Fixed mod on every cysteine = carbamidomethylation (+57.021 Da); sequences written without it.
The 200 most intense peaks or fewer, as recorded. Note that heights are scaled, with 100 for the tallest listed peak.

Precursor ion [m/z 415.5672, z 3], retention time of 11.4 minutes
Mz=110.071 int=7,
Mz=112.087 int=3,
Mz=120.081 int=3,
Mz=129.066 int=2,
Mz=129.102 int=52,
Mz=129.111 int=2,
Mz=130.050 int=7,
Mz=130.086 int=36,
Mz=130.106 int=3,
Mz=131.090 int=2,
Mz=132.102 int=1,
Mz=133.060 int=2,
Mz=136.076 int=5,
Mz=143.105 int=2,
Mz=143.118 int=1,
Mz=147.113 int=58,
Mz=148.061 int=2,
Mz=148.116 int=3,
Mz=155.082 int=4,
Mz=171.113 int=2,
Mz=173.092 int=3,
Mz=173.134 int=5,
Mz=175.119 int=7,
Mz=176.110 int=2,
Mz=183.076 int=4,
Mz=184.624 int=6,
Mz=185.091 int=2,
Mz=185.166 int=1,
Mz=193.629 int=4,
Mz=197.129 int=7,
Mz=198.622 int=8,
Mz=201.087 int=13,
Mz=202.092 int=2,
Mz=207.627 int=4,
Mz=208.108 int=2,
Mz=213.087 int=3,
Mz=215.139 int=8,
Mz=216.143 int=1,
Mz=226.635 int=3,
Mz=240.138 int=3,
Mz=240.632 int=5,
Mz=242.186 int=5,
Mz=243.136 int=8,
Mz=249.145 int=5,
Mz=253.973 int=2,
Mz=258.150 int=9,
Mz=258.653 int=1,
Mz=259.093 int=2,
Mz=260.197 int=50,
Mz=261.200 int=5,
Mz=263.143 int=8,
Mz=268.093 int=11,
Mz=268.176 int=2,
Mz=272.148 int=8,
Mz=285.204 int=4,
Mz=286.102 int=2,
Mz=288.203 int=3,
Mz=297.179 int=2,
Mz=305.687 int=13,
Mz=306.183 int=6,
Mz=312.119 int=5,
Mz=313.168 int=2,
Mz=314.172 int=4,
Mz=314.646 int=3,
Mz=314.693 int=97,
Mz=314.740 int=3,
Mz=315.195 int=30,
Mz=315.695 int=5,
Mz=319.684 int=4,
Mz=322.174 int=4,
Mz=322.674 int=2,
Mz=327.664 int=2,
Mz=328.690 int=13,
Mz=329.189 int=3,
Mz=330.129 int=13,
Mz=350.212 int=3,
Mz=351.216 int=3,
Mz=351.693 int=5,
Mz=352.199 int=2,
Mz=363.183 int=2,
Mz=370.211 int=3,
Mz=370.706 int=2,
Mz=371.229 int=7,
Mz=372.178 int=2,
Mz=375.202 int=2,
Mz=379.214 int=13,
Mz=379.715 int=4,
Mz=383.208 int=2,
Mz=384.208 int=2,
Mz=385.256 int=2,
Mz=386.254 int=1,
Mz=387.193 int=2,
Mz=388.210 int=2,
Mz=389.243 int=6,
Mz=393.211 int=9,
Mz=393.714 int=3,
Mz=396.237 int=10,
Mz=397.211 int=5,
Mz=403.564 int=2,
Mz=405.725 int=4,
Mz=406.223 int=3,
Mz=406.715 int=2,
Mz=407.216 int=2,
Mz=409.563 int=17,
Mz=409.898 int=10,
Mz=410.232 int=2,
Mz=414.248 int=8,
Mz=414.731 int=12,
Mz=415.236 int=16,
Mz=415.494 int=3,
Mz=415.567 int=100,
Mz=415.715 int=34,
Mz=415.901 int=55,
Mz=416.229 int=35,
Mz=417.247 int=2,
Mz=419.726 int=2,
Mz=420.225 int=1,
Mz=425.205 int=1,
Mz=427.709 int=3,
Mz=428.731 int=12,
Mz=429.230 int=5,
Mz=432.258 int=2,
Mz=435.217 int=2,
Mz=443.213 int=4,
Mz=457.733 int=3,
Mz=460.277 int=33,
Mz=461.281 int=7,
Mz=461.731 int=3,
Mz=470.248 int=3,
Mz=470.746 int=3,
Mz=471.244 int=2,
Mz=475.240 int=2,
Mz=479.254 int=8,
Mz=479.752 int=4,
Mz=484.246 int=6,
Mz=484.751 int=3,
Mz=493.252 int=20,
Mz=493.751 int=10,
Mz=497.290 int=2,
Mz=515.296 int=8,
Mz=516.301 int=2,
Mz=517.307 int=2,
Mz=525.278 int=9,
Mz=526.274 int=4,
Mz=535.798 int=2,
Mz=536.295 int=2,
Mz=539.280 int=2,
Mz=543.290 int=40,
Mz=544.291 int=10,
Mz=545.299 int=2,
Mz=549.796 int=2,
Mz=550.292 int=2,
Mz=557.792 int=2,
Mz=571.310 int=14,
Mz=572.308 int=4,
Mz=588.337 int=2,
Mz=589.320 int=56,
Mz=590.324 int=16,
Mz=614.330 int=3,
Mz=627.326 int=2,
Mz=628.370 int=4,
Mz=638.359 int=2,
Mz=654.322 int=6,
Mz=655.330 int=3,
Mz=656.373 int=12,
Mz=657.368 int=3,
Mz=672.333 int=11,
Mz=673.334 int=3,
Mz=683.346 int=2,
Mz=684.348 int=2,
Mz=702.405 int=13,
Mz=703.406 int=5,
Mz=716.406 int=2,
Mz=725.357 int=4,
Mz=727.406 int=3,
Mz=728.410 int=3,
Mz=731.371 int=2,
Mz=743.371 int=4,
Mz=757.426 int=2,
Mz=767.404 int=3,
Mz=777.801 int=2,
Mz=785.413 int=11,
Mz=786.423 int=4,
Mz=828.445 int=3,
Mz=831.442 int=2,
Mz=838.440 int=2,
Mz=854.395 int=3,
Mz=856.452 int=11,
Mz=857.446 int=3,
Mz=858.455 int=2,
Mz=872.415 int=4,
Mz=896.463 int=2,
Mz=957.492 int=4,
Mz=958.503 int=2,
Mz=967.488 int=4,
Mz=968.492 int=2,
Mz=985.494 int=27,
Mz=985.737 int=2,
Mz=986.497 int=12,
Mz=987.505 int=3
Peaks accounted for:
- 147.113: y1 +K
- 260.197: y2 +I
- 389.243: y3 +E
- 460.277: y4 +A
- 589.320: y5 +E
- 702.405: y6 +I
- 831.442: y7 +E
- 285.204: b2 +RK
- 143.105: b2(2+)
- 207.627: b3(2+) +E
- 543.290: b4 +E
- 272.148: b4(2+)
- 656.373: b5 +I
- 328.690: b5(2+)
- 785.413: b6 +E
- 393.211: b6(2+)
- 856.452: b7 +A
- 428.731: b7(2+)
- 985.494: b8 +E
- 493.252: b8(2+)
- 549.796: b9(2+) +I
- 129.102: y1-H2O
- 130.086: y1-NH3
- 242.186: y2-H2O
- 371.229: y3-H2O
- 571.310: y5-H2O
- 268.176: b2-NH3
- 396.237: b3-H2O
- 198.622: b3-H2O(2+)
- 525.278: b4-H2O
- 263.143: b4-H2O(2+)
- 638.359: b5-H2O
- 319.684: b5-H2O(2+)
- 767.404: b6-H2O
- 384.208: b6-H2O(2+)
- 838.440: b7-H2O
- 419.726: b7-H2O(2+)
- 967.488: b8-H2O
- 484.246: b8-H2O(2+)
- 129.111: a1
- 386.254: a3
- 515.296: a4
- 757.426: a6
- 409.563: precursor-H2O(3+)
- 415.567: precursor(3+)
- 173.092: EA-CO internal
- 183.076: EA-H2O internal
- 201.087: EA internal
- 215.139: EI-CO internal
- 243.136: EI internal
- 259.093: EE internal
- 312.119: EAE-H2O internal
- 314.172: IEA internal
- 330.129: EAE internal
- 372.178: EEI internal
- 443.213: EIEA internal
- 112.087: immonium R-NH3
- 131.090: y1-NH3 M+1
- 148.116: y1 M+1
- 202.092: EA internal M+1
- 216.143: EI-CO internal M+1
- 261.200: y2 M+1
- 329.189: b5(2+) M+1
- 393.714: b6(2+) M+1
- 409.898: precursor-H2O(3+) M+1
- 410.232: precursor-H2O(3+) M+2
- 415.901: precursor(3+) M+1
- 420.225: b7-H2O(2+) M+1
- 429.230: b7(2+) M+1
- 461.281: y4 M+1
- 484.751: b8-H2O(2+) M+1
- 493.751: b8(2+) M+1
- 516.301: a4 M+1
- 544.291: b4 M+1
- 545.299: b4 M+2
- 590.324: y5 M+1
- 703.406: y6 M+1
- 786.423: b6 M+1
- 968.492: b8-H2O M+1
- 986.497: b8 M+1
- 987.505: b8 M+2
Proposed sequence: RKEEIEAEIK 99%
PTMs: none; Chemical formula: C53H93N15O19; Matched intensity: 61%; Bond coverage: 8 of 9; Protein: 26S proteasome non-ATPase regulatory subunit 9 (Psmd9, Q9CR00); Protein positions: 29-38; Neutral mass: 1243.680 Da; Order not fixed by the main ion series: R1-K2

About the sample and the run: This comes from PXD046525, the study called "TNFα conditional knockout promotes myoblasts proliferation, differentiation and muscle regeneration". Species of origin: Mus musculus. Sample details: material: primary myoblasts; genotype: floxed control (Tnf flox); time: 2 days differentiation; extract: cytoplasmic protein fraction. The peptides result from digestion with trypsin. Instrument = Orbitrap Exploris 480; fragmentation = HCD.